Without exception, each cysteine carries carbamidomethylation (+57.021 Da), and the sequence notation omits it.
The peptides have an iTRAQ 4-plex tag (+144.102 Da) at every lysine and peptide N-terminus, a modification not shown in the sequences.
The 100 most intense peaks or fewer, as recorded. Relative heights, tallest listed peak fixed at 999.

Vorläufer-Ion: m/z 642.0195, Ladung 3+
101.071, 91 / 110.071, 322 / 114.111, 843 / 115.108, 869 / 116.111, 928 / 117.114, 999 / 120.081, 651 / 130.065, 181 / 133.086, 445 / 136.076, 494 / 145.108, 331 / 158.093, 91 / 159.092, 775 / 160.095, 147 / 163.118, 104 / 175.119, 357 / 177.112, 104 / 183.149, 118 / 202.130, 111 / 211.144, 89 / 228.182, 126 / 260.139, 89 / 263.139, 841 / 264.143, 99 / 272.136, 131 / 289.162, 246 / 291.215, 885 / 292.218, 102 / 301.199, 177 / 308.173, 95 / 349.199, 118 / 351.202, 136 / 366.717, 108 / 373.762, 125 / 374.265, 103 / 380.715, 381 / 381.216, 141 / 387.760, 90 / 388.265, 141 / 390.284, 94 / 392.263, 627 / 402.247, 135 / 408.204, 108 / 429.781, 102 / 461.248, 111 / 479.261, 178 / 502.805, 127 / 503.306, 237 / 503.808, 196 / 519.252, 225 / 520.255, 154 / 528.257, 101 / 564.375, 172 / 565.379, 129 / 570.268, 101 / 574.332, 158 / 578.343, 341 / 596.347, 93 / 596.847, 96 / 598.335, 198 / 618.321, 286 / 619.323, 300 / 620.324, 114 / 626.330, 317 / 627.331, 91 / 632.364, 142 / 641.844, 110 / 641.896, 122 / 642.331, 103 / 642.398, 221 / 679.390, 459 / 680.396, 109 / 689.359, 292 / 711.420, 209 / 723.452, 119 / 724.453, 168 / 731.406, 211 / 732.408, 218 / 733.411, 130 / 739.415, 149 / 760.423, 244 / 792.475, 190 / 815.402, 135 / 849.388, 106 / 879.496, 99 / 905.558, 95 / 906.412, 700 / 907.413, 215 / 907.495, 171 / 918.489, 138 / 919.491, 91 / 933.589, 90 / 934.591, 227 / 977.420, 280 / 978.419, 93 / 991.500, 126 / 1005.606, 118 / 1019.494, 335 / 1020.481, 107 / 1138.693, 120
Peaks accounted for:
101.071 Q immonium
114.111 reporter
115.108 reporter
116.111 reporter
117.114 reporter
145.108 intact tag
159.092 W immonium
160.095 W immonium M+1
291.215 y1
292.218 y1 M+1
392.263 y2
461.248 b3
574.332 b4
578.343 y3
679.390 y4
680.396 y4 M+1
689.359 b5
732.408 y11++
792.475 y5
849.388 b6
905.558 y6
906.412 b7
907.413 b7 M+1
991.500 a8
1019.494 b8
Candidate peptides: {"QTSLDCGILITWTK": 0.99}
Formula: C80[13C]6H142N20[15N]2O25S | Monoisotopic mass: 1923.0379 Da | Precursor error: -0.6 ppm | Source protein: Hexokinase-1 (Hk1, P17710) | Residues: 664-677 | Organism: Mus musculus

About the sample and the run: The sample originates from Mus musculus. The sample: material: sperm; itraq mix: Cmtm4 knockout and wild type. Digest: trypsin. The instrument used was Q Exactive.